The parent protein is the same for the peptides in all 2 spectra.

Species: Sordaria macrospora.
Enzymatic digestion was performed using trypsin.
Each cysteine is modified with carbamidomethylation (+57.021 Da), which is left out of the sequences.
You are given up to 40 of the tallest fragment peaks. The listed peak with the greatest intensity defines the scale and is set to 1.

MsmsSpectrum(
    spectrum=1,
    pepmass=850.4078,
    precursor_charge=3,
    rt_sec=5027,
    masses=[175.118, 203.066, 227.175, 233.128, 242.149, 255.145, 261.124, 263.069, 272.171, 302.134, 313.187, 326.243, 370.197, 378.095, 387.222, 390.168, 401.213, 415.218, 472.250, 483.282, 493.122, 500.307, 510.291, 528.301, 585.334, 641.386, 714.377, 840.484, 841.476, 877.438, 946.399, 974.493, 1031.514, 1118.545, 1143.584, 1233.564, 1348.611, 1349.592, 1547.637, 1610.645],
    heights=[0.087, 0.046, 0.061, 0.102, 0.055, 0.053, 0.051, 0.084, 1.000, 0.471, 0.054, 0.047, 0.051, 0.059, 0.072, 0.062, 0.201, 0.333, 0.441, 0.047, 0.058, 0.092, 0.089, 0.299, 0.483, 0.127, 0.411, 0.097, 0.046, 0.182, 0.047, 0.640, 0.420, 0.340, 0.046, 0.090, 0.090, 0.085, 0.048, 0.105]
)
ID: SDVLLLQAVDM(ox)DDSGPYEIAEPR (0.99)
Peak identities:
y1 175.118
b2 203.066
LL internal 227.175
PY-CO internal 233.128
LQ internal 242.149
y2-NH3 255.145
PY internal 261.124
DM(ox) internal 263.069
y2 272.171
b3 302.134
LQA internal 313.187
VLL internal 326.243
DM(ox)D internal 378.095
a4 387.222
PYE internal 390.168
y3 401.213
b4 415.218
y4 472.250
DM(ox)DD internal 493.122
a5 500.307
b5-H2O 510.291
b5 528.301
y5 585.334
b6 641.386
y6 714.377
b8 840.484
y7 877.438
y17-NH3(2+) 946.399
y8 974.493
y9 1031.514
y10 1118.545
y11 1233.564
y12 1348.611

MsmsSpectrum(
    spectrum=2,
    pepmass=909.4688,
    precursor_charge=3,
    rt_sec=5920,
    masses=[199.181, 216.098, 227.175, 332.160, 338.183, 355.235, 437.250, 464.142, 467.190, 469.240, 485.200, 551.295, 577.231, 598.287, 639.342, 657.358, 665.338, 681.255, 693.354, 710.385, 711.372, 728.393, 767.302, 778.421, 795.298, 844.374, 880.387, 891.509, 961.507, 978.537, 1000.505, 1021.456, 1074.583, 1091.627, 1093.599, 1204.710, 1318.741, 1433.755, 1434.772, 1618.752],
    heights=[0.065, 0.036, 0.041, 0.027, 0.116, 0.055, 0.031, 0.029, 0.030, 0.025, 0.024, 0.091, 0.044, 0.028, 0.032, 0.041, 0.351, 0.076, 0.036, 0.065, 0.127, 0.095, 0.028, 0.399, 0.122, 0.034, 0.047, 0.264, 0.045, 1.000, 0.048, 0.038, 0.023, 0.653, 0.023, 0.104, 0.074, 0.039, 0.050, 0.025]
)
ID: LLQSNTAPAYSM(ox)DNLLSLLNNVYR (0.99)
Peak identities:
a2 199.181
QS internal 216.098
b2 227.175
PAY internal 332.160
y2 338.183
b3 355.235
y3 437.250
SM(ox)DN internal 464.142
y4 551.295
b6-H2O 639.342
b6 657.358
y5 665.338
PAYSM(ox)D internal 681.255
b7-H2O 710.385
b7-NH3 711.372
b7 728.393
y6 778.421
y7 891.509
y8-NH3 961.507
y8 978.537
y9 1091.627
y10 1204.710
y11 1318.741
b15-NH3 1618.752

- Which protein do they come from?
  Uncharacterized protein (SMACR_04508, A0A8S8ZUT6).